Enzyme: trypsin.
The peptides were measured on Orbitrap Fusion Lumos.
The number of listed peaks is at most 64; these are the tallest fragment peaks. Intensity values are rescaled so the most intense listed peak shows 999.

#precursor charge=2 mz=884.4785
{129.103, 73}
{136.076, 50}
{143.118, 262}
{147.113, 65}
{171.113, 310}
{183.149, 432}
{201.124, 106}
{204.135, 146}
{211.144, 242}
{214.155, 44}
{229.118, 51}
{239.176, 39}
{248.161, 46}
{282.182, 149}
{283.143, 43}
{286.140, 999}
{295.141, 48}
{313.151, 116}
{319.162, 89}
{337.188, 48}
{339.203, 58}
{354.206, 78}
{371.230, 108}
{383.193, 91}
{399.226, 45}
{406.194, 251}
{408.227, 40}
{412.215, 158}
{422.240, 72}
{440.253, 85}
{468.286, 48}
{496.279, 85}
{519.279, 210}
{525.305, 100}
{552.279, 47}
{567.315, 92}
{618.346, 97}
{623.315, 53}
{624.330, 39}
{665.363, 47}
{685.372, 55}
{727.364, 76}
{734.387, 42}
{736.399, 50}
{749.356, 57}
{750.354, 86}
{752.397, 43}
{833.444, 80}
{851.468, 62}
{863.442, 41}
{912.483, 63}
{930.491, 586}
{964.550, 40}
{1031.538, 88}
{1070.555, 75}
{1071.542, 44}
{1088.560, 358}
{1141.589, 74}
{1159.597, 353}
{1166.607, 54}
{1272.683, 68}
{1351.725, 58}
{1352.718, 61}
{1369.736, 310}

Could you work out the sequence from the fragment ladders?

The 2+ precursor at m/z 884.4785 corresponds to a neutral mass of 1766.942 Da.

The y-ion series, read from the C-terminus, with a start of 19.018 (water plus a proton):
y1 147.113: +128.095 = K
y2 204.135: +57.022 = G
y3 319.162: +115.027 = D
y4 406.194: +87.032 = S
y5 519.279: +113.085 = L/I
y6 618.346: +99.067 = V
y8 833.444: +215.098 = a gap that could be N + T, or Q + S
y9 930.491: +97.047 = P
y10 1031.538: +101.047 = T
y11 1088.560: +57.022 = G
y12 1159.597: +71.037 = A
y13 1272.683: +113.086 = L/I
y14 1369.736: +97.053 = P
The whole peptide (MH+) lies 398.21 above the last y ion, matching a gap of unknown composition

b series, reading in from the N-terminus, initial value a proton (1.007):
b2 171.113: +170.106 = a gap that could be A + V, or G + L/I
b3 286.140: +115.027 = D
b4 399.226: +113.086 = L/I
b5 496.279: +97.053 = P

Putting the steps together: <gap 170.106>DLPLAGTP<gap 215.098>VLSDGK. This is not a full sequence. Leu and Ile weigh the same, so both are written L.

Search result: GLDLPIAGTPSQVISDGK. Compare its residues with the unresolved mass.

- GL: calculated 170.106, observed 170.106
- SQ: calculated 215.091, observed 215.098
Its calculated mass is 1766.941 Da, and the precursor gives 1766.942.

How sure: high, 99%
Peak assignments:
147.11,y1
204.14,y2
319.16,y3
406.19,y4
519.28,y5
618.35,y6
833.44,y8
930.49,y9
1031.54,y10
1088.56,y11
1159.60,y12
1272.68,y13
1369.74,y14
685.37,y14^2+
171.11,b2
286.14,b3
399.23,b4
496.28,b5
129.10,y1-18
912.48,y9-18
1070.56,y11-18
1071.54,y11-17
1141.59,y12-18
1351.73,y14-18
1352.72,y14-17
143.12,a2
371.23,a4
468.29,a5
183.15,int(LP-28)
201.12,int(IS)
211.14,int(LP)
229.12,int(LD)
282.18,int(PIA)
295.14,int(PSQ-18)
313.15,int(PSQ)
339.20,int(PIAG)
440.25,int(PIAGT)
525.31,int(PSQVI)